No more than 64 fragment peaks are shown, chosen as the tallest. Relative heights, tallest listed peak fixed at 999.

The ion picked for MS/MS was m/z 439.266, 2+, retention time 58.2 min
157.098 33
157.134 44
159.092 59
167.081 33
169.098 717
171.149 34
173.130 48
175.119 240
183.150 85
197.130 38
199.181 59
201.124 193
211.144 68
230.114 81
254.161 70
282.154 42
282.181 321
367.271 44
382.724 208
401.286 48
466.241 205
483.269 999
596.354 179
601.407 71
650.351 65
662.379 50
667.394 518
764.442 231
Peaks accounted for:
m/z 169.098: internal PA
m/z 183.150: a2+
m/z 211.144: b2+
m/z 230.114: y2+
m/z 254.161: internal PR
m/z 282.181: b3+
m/z 382.724: y7++
m/z 466.241: y4-NH3+
m/z 483.269: y4+
m/z 596.354: y5+
m/z 667.394: y6+
m/z 764.442: y7+
Rank 1: LPAIPRPN
ID confidence: 0.99
Runners-up: none close
PTMs: none | Formula: C40H68N12O10 | Explained intensity: 77% | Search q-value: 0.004 | Source protein: 60S ribosomal protein L10A (RPL1, B8C5C3) | Protein positions: 67-74 | Precursor neutral mass: 876.517 Da | Residues whose order the peaks leave open: P5-R6, P7-N8

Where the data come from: The sample: organism: Thalassiosira pseudonana; strain: CCMP1335; material: whole cells; treatment: cobalt added (no zinc); time: log phase; medium: EDTA-buffered trace metal seawater medium. Peptides were produced with trypsin as the protease. The peptides were measured on Q Exactive.